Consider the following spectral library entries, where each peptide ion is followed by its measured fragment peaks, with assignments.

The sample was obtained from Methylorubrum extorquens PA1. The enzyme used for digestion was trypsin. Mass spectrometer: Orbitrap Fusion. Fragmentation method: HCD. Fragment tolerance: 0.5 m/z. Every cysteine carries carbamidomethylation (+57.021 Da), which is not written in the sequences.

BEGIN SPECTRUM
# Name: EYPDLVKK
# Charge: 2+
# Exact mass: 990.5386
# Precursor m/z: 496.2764
Peak m/z & relative abundance & ion \\
115.27 & 10 &  \\
129.14 & 14 & y1-H2O \\
136.10 & 9 & immonium Y \\
141.13 & 20 &  \\
143.14 & 31 &  \\
147.19 & 7 & y1 \\
157.13 & 6 &  \\
169.06 & 38 &  \\
186.05 & 8 &  \\
213.08 & 6 &  \\
214.09 & 20 &  \\
240.13 & 14 &  \\
247.08 & 20 &  \\
265.02 & 37 & a2 \\
275.09 & 8 & y2 or b2-H2O \\
283.06 & 4 &  \\
305.69 & 100 &  \\
311.19 & 5 &  \\
326.01 & 6 &  \\
337.15 & 4 &  \\
341.09 & 8 &  \\
343.26 & 4 &  \\
350.23 & 46 & y6^2 \\
389.84 & 24 & b3 \\
414.27 & 21 &  \\
425.23 & 7 &  \\
474.83 & 4 &  \\
487.34 & 20 &  \\
513.33 & 9 &  \\
591.32 & 5 &  \\
602.55 & 6 & y5 \\
610.36 & 72 &  \\
611.47 & 14 &  \\
681.49 & 16 & y6-H2O \\
699.45 & 37 & y6 \\
700.36 & 8 & y6 M+1 \\
705.36 & 4 &  \\
778.61 & 38 &  \\
779.48 & 9 &  \\
964.61 & 5 &  \\
END SPECTRUM
Estimated probability: 98%

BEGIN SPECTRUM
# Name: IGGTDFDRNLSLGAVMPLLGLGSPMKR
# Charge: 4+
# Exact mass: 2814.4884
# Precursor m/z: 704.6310
Peak m/z & relative abundance & ion \\
120.26 & 30 & immonium F \\
143.25 & 27 & a2 \\
171.20 & 29 & b2 \\
175.15 & 34 & y1 \\
211.19 & 26 & b3-NH3 \\
228.11 & 23 & b3 \\
428.07 & 23 &  \\
475.07 & 24 &  \\
479.90 & 53 &  \\
531.43 & 61 & y4 \\
579.88 & 25 & b11-H2O^2 \\
584.91 & 81 & y11^2 \\
585.64 & 45 &  \\
619.00 & 33 &  \\
622.28 & 45 &  \\
623.91 & 26 &  \\
650.53 & 58 & y12^2 \\
651.45 & 24 &  \\
653.00 & 32 &  \\
675.45 & 44 & y6 \\
696.64 & 26 &  \\
700.14 & 50 & y13^2 \\
744.44 & 27 &  \\
759.02 & 52 & b15^2 \\
764.11 & 73 & y15^2 \\
764.89 & 36 &  \\
791.63 & 31 & y22^3 \\
821.02 & 33 &  \\
824.97 & 25 &  \\
845.55 & 70 & y8 \\
846.61 & 45 & y8 M+1 \\
864.41 & 30 & y17^2 \\
882.82 & 35 & y25^3 \\
901.81 & 100 & y26^3 \\
927.05 & 32 &  \\
932.58 & 25 &  \\
958.60 & 25 & y9 \\
959.73 & 23 &  \\
1168.84 & 84 & y11 \\
1169.84 & 41 & y11 M+1 \\
END SPECTRUM
Estimated probability: 99%

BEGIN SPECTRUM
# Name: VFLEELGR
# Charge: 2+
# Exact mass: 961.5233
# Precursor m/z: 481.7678
Peak m/z & relative abundance & ion \\
120.26 & 45 & immonium F \\
121.23 & 4 &  \\
129.24 & 3 &  \\
147.25 & 2 &  \\
175.10 & 4 & y1 \\
200.52 & 2 &  \\
215.08 & 8 & y2-NH3 \\
219.12 & 85 & a2 \\
220.16 & 10 &  \\
232.16 & 4 & y2 \\
233.10 & 7 &  \\
243.01 & 5 &  \\
247.09 & 44 & b2 \\
248.14 & 5 &  \\
261.11 & 3 &  \\
328.18 & 4 & y3-NH3 \\
342.46 & 2 &  \\
345.24 & 15 & y3 \\
346.42 & 3 &  \\
360.20 & 5 & b3 \\
372.20 & 2 &  \\
385.28 & 3 &  \\
400.29 & 4 &  \\
401.27 & 2 &  \\
432.50 & 5 &  \\
456.27 & 3 & y4-H2O \\
471.33 & 3 & b4-H2O \\
474.20 & 29 & y4 \\
475.28 & 3 & y4 M+1 \\
585.21 & 13 &  \\
586.18 & 4 &  \\
603.36 & 53 & y5 \\
604.42 & 14 & y5 M+1 \\
666.20 & 2 &  \\
692.39 & 3 &  \\
716.42 & 100 & y6 \\
717.33 & 21 & y6 M+1 \\
717.95 & 2 &  \\
863.50 & 19 & y7 \\
864.54 & 4 & y7 M+1 \\
END SPECTRUM
Estimated probability: 99%